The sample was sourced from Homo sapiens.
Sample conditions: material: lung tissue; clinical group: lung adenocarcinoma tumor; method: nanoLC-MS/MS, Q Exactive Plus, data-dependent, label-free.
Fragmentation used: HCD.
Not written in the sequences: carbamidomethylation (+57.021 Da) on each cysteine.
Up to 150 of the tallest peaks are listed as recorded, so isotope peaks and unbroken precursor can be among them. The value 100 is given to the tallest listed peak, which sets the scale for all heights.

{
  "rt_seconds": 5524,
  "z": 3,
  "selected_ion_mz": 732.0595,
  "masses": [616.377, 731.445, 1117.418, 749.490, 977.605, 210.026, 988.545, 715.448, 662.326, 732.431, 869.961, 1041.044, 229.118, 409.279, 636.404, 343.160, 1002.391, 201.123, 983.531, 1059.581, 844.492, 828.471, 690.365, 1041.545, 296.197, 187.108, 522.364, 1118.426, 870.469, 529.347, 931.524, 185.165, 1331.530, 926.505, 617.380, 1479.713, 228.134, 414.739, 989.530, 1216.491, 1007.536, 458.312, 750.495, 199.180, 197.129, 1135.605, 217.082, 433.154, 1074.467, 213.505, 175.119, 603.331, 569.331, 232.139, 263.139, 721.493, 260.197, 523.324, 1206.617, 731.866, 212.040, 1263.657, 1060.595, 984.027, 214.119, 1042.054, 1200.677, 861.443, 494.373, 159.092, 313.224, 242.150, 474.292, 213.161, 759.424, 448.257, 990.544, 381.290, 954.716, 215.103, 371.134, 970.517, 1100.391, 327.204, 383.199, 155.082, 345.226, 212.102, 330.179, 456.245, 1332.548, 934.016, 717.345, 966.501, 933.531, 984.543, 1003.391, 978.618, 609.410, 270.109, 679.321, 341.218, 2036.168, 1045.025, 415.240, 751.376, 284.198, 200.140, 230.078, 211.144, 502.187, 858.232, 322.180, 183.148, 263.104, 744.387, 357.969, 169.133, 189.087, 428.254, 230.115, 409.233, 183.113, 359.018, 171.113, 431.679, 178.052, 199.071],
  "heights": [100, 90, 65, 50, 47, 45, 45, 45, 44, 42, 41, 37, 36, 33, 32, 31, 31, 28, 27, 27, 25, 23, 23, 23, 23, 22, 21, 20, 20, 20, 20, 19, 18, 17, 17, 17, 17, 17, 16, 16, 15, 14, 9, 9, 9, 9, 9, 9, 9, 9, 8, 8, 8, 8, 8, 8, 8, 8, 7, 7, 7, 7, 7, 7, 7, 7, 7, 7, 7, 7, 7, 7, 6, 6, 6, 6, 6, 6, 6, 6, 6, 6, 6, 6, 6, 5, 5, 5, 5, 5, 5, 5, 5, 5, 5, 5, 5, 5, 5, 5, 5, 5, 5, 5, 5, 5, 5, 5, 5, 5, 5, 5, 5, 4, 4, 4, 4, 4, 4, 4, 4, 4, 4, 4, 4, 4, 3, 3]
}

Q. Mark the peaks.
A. 175.119 y1 +R, 232.139 y2 +G, 345.226 y3 +L, 458.312 y4 +L, 529.347 y5 +A, 616.377 y6 +S, 715.448 y7 +V, 844.492 y8 +E, 931.524 y9 +S, 988.545 y10 +G, 1059.581 y11 +A, 869.961 y16 2+, 926.505 y17 2+ +I, 983.531 y18 2+ +N, 1041.044 y19 2+ +D, 229.118 b2 +ID, 343.160 b3 +N, 456.245 b4 +I, 759.424 b6 +FR, 1007.536 b8 +FT, 1135.605 b9 +Q, 1206.617 b10 +A, 1263.657 b11 +G, 1479.713 b13 +SE, 970.517 y10-H2O, 861.443 y16-NH3 2+, 989.530 b8-H2O, 201.123 a2, 428.254 a4, 171.113 LG internal, 187.108 VS internal, 189.087 SE-CO internal, 199.071 SE-H2O internal, 200.140 NI-CO internal, 212.102 TQ-H2O internal, 217.082 SE internal, 228.134 NI internal, 230.078 DN internal, 230.115 TQ internal, 284.198 LLG internal, 617.380 y6 M+1, 870.469 y16 2+ M+1, 984.027 y18 2+ M+1, 1041.545 y19 2+ M+1, 1042.054 y19 2+ M+2

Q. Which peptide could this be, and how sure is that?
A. {"IDNIFRFTQAGSEVSALLGR": "99%"}

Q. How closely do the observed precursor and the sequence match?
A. The deviation from the calculated m/z of 732.0587 is +1.1 ppm.